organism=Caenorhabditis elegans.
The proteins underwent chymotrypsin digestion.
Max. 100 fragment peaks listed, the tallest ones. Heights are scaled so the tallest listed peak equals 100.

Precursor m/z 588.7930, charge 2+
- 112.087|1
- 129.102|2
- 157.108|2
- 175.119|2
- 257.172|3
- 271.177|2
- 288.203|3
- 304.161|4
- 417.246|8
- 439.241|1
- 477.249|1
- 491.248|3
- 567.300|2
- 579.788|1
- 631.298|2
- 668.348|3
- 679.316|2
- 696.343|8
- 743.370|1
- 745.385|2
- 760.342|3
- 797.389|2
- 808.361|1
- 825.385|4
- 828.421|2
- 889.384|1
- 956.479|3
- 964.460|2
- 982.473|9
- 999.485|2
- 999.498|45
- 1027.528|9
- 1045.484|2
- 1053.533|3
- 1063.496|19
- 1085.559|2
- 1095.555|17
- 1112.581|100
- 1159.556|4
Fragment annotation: y2+ +RL 288.203, y3+ +E 417.246, y6+ +AQE 745.385, b5+ 631.298, b6+ +E 760.342, b7+ +E 889.384, b8+ +R 1045.484, y2-NH3+ 271.177, y7-CH4SO+ 828.421, y8-CH4SO+ 956.479, b4-CH4SO+ 439.241, b5-CH4SO+ 567.300, b6-CH4SO+ 696.343, b7-CH4SO+ 825.385, a2+ 257.172, prec-H2O++ 579.788, immonium R-NH3 112.087
Leading candidate: RQM[+15.9949]AQEERL (confidence 0.90)
Elemental formula: C46H81N17O17S | Theoretical neutral mass: 1175.5717 Da | Intensity explained: 18% | Backbone bonds with an ion: 5 of 8 | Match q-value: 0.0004 | From protein: Spliceosome RNA helicase DDX39B homolog (hel-1, Q18212) | Protein positions: 315-323 | Peptide ends: one end was not made by the enzyme